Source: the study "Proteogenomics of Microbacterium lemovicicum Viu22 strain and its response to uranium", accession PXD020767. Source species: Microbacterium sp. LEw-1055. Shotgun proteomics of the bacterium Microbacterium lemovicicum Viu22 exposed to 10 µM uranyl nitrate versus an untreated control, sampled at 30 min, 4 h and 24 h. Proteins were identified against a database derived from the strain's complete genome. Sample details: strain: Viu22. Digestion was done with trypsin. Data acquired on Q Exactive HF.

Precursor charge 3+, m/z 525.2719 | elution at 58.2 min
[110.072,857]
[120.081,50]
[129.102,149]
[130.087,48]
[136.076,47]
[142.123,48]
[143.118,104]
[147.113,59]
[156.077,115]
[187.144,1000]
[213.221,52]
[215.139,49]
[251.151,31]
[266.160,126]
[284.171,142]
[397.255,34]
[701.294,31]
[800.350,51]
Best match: TLTGEHFEVYLHK
Confidence: 90%
Other contenders: none
PTMs: none
Elemental formula: C73H108N18O21
Calculated monoisotopic mass: 1572.7936 Da
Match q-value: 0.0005
Neutral mass: 1572.794 Da
Order taken from the database: T1-L2, T3-Y10
Interpreted peaks:
187.144 → a(2)
110.072 → immonium H
129.102 → y(1)-18
284.171 → y(2)
266.160 → y(2)-18
147.113 → y(1)
120.081 → immonium F
215.139 → b(2)
130.087 → y(1)-17
136.076 → immonium Y
397.255 → y(3)
251.151 → internal LH